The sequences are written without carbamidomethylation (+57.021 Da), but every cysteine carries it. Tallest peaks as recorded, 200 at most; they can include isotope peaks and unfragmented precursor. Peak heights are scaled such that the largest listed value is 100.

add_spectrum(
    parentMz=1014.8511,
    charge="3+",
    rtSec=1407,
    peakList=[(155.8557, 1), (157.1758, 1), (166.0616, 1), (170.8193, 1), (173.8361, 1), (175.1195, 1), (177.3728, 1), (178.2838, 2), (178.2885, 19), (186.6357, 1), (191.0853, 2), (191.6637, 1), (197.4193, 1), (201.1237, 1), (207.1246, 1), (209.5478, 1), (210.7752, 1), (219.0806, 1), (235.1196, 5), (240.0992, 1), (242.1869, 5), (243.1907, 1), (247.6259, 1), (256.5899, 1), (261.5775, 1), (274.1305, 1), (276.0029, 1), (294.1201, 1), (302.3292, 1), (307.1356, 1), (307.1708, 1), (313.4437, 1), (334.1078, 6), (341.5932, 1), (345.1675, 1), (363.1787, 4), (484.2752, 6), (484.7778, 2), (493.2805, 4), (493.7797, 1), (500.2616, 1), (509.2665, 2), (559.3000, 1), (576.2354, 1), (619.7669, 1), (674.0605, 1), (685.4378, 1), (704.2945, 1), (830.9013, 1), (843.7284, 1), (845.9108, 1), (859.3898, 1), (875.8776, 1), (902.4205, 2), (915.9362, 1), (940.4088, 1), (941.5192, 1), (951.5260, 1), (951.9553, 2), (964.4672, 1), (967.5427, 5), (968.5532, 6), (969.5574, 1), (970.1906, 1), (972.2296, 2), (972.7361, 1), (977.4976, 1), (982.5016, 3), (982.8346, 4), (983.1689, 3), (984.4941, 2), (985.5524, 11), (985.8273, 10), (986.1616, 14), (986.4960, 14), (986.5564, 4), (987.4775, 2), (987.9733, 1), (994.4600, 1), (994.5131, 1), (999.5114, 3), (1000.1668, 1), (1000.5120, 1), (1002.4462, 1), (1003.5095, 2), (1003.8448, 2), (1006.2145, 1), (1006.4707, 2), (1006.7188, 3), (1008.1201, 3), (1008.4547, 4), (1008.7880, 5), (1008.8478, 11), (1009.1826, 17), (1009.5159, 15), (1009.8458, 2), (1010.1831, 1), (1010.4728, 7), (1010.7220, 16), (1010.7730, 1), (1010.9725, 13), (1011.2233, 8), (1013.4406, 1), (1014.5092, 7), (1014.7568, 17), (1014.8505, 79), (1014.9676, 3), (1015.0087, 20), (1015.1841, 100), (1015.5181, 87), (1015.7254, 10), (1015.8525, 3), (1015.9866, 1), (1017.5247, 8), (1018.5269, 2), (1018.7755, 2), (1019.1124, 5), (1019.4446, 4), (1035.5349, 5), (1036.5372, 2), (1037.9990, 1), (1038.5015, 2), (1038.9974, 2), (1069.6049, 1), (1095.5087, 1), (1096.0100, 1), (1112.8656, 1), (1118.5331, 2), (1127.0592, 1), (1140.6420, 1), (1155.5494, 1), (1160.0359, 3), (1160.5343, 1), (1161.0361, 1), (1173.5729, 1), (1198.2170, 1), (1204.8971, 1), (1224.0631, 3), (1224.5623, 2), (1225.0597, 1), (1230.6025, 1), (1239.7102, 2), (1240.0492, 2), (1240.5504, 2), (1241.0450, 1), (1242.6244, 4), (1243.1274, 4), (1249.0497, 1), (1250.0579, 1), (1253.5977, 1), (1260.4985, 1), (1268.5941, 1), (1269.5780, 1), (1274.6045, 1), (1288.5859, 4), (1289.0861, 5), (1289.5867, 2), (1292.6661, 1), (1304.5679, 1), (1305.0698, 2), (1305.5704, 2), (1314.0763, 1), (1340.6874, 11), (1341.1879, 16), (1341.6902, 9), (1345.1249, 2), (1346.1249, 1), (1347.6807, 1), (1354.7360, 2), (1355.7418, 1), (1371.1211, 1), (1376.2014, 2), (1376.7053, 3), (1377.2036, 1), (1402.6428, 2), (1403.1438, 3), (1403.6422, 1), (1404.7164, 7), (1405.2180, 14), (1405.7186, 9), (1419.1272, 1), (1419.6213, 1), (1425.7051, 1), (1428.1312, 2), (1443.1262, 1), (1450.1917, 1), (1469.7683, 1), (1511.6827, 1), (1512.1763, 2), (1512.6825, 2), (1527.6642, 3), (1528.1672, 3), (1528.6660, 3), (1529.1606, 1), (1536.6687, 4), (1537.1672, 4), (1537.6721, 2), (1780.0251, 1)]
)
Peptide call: PHGAPVPENFRLEEDDVATPGEGQVLLR (highly likely)
Modifications: none
Explained intensity: 52%
Bond coverage: 13 of 27
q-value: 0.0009
Protein: NADPH-dependent curcumin reductase (curA, P76113)
Position in protein: 17-44
Measured neutral mass: 3041.531 Da
Fragment assignments:
- 175.1195: y1
- 207.1246: a2
- 235.1196: b2
- 274.1305: b3-H2O
- 345.1675: b4-H2O
- 363.1787: b4
- 559.3000: b6
- 685.4378: y6
- 902.4205: b16 2+
- 951.5260: y9-NH3
- 951.9553: b17 2+
- 968.5532: y9
- 969.5574: y9 M+1
- 982.5016: y27 3+
- 982.8346: y27 3+ M+1
- 983.1689: y27 3+ M+2
- 987.4775: b18 2+
- 987.9733: b18 2+ M+1
- 1008.8478: precursor-H2O 3+
- 1009.1826: precursor-H2O 3+ M+1
- 1009.5159: precursor-H2O 3+ M+2
- 1009.8458: precursor-H2O 3+ M+3
- 1014.8505: precursor 3+
- 1015.1841: precursor 3+ M+1
- 1015.5181: precursor 3+ M+2
- 1015.8525: precursor 3+ M+3
- 1037.9990: b19 2+
- 1038.5015: b19 2+ M+1
- 1038.9974: b19 2+ M+2
- 1069.6049: y10
- 1140.6420: y11
- 1239.7102: y12
- 1242.6244: y22 2+
- 1243.1274: y22 2+ M+1
- 1340.6874: y24 2+
- 1341.1879: y24 2+ M+1
- 1341.6902: y24 2+ M+2
- 1354.7360: y13
- 1355.7418: y13 M+1
- 1376.2014: y25 2+
- 1376.7053: y25 2+ M+1
- 1377.2036: y25 2+ M+2
- 1404.7164: y26 2+
- 1405.2180: y26 2+ M+1
- 1405.7186: y26 2+ M+2
- 1425.7051: b27-H2O 2+
- 1469.7683: y14

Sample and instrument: Derived from Escherichia coli. The sample: fraction: peptide SEC fraction 6. The digest was prepared with trypsin. For these measurements the instrument was Orbitrap Fusion Lumos and fragmentation was done by HCD.